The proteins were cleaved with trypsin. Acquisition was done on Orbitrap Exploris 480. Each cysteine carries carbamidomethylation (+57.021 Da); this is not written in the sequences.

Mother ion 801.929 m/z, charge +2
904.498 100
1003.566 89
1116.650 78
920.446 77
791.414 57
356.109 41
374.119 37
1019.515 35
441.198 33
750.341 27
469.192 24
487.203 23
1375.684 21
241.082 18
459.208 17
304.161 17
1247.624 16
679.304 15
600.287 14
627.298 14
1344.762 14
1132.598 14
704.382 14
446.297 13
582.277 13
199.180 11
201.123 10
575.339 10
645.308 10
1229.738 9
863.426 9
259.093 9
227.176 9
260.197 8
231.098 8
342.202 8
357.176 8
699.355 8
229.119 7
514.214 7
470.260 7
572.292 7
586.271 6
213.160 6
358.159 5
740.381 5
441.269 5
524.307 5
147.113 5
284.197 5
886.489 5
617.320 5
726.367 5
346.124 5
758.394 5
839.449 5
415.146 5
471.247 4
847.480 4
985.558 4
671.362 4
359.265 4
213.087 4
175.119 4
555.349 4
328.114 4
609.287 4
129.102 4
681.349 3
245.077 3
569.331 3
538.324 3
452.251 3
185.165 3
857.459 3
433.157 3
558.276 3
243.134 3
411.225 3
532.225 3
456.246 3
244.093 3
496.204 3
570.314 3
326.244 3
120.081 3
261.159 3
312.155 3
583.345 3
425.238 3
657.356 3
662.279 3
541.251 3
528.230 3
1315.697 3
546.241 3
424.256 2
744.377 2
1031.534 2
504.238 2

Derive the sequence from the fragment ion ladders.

The neutral mass of the precursor (m/z 801.929, 2+) is 1601.843 Da.

For the y series, read from the C-terminus and start from water plus a proton (19.018):
y1 147.113: +128.095 = K
y2 260.197: +113.084 = L/I
y3 359.265: +99.068 = V
y4 446.297: +87.032 = S
y5 575.339: +129.042 = E
y6 704.382: +129.043 = E
y7 791.414: +87.032 = S
y8 904.498: +113.084 = L/I
y9 1003.566: +99.068 = V
y10 1116.650: +113.084 = L/I
y11 1229.738: +113.088 = L/I
y12 1344.762: +115.024 = D
From the last y ion to the whole peptide (MH+): 258.09 = perhaps E + E

Here is the b series, read from the N-terminus and starting from a proton (1.007):
b2 259.093: +258.086 = perhaps E + E
b3 374.119: +115.026 = D
b4 487.203: +113.084 = L/I
b5 600.287: +113.084 = L/I
b6 699.355: +99.068 = V

The steps fix (258.086 Da)DLLVLSEESVLK, where a mass stands for residues that they leave open. L is written for L/I.

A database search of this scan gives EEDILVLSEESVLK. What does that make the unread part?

The gap of 258.086 is EE, calculated 258.085.
The peptide's calculated mass is 1601.840 Da.

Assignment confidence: 0.99
Marked peaks:
147.113 → y1+
260.197 → y2+
359.265 → y3+
446.297 → y4+
575.339 → y5+
704.382 → y6+
791.414 → y7+
904.498 → y8+
1003.566 → y9+
1116.650 → y10+
1229.738 → y11+
1344.762 → y12+
259.093 → b2+
374.119 → b3+
487.203 → b4+
600.287 → b5+
699.355 → b6+
129.102 → y1-H2O+
886.489 → y8-H2O+
985.558 → y9-H2O+
241.082 → b2-H2O+
356.109 → b3-H2O+
469.192 → b4-H2O+
582.277 → b5-H2O+
681.349 → b6-H2O+
231.098 → a2+
346.124 → a3+
459.208 → a4+
572.292 → a5+
671.362 → a6+
185.165 → int LV-CO
201.123 → int LS
213.160 → int LV
229.119 → int DI
245.077 → int ED
326.244 → int ILV
342.202 → int DIL
358.159 → int EDI
433.157 → int SEES
441.269 → int DILV
471.247 → int EDIL
Probable second peptide in the scan: LLGADLVGIAPYDER, charge 2, m/z 801.43; its peaks: y1+ 175.119, b2+ 227.176, b3+ 284.197, y2+ 304.161, b5+ 470.260, b6+ 583.345, y5+ 679.304, y6+ 750.341, y7+ 863.426, y8+ 920.446, y9+ 1019.515, y10+ 1132.598, y11+ 1247.624, y13+ 1375.684